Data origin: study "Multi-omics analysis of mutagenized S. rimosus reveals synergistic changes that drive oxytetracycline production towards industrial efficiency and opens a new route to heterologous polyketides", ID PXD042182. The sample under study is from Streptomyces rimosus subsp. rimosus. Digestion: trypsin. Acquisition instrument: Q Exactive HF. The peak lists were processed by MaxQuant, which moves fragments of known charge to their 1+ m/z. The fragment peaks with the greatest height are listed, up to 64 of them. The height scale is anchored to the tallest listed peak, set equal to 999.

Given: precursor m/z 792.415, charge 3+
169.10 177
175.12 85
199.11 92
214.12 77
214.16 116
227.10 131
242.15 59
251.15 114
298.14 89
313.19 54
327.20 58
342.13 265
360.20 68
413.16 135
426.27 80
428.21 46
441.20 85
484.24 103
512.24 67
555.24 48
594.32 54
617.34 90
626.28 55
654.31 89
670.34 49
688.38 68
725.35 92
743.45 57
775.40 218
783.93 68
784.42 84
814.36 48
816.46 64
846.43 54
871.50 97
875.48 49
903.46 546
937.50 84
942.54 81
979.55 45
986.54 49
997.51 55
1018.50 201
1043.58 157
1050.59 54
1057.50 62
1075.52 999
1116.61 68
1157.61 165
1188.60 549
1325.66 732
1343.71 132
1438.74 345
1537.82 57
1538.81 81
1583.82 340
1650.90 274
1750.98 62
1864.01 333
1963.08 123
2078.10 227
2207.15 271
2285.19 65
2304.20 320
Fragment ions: 175.12 = y1; 360.20 = y4; 617.34 = y7; 688.38 = y8; 775.40 = y9; 903.46 = y11; 1018.50 = y12; 1075.52 = y13; 1188.60 = y14; 1325.66 = y15; 1438.74 = y16; 1537.82 = y17; 1650.90 = y18; 875.48 = y19^2; 1864.01 = y20; 1963.08 = y21; 2078.10 = y22; 2207.15 = y23; 2304.20 = y24; 169.10 = b2; 298.14 = b3; 512.24 = b5; 626.28 = b6; 725.35 = b7; 937.50 = b9; 1050.59 = b10; 594.32 = b11^2; 1057.50 = y13-H2O; 1583.82 = b16-NH3; 484.24 = a5; 199.11 = PE-CO internal; 214.12 = VN internal; 227.10 = PE internal; 242.15 = AVA internal; 251.15 = LH internal; 313.19 = VNV internal; 327.20 = NVI internal; 342.13 = PED internal; 426.27 = VNVI internal; 428.21 = DVNV internal; 441.20 = PEDV internal; 555.24 = PEDVN internal; 654.31 = PEDVNV internal; 1538.81 = y17 isotope
Hits: {"APEDVNVIVLHLGN(+0.98)GASASAVAGGR": "confident, 99%"}
PTMs: deamidation on N14
Molecular formula: C101H167N31O35
Theoretical neutral mass: 2374.2241 Da
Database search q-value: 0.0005
Protein match: Acetate kinase (ackA, A0ABY3Z043)
Precursor neutral mass: 2374.223 Da
Order not fixed by the main ion series: G15-A16, S19-V21, A22-G24